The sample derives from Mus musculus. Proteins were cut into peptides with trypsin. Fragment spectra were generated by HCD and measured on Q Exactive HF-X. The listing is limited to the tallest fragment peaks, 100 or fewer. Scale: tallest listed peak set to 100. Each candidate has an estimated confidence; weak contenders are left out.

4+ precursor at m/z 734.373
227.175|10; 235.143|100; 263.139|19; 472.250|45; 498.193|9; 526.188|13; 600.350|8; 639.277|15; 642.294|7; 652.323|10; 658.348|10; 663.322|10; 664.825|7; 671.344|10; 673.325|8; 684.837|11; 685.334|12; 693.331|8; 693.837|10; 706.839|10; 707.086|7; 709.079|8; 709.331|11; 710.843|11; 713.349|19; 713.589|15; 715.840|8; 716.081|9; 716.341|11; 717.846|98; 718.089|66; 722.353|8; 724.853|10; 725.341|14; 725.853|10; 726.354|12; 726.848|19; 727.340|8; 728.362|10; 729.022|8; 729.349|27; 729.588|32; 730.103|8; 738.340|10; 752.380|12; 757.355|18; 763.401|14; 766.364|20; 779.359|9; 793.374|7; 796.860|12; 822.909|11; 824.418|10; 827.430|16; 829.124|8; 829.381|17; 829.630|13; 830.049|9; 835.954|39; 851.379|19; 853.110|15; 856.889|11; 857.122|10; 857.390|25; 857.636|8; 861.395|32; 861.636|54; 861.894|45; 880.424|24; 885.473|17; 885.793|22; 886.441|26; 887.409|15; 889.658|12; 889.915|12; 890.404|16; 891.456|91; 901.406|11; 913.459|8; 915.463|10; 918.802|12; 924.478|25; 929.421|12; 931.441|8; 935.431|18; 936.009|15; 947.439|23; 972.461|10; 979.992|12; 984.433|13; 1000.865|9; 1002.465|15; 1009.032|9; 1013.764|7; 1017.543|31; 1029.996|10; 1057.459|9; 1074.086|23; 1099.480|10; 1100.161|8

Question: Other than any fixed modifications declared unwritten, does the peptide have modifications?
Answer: Negative.

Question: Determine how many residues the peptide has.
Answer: 25 residues in total.

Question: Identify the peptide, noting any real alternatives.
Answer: YVDSEGHLYTVPIREQGNIYKPNNK - confident

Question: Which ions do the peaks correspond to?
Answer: 472.250 y4, 600.350 y5, 763.401 y6, 835.954 y14 2+, 936.009 y16 2+, 1017.543 y17 2+, 1074.086 y18 2+, 853.110 y22 3+, 891.456 y23 3+, 924.478 y24 3+, 263.139 b2, 901.406 b8, 880.424 b15 2+, 1029.996 b18 2+, 827.430 y14-NH3 2+, 1009.032 y17-NH3 2+, 235.143 a2

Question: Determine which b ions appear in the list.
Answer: b2, b8, b15 and b18.

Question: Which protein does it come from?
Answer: Caveolin-1 (Cav1, P49817), residues 6 to 30.

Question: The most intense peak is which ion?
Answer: m/z 235.143 is labelled a2, which refers to the first 2 residues (YV), charge 1+, minus CO.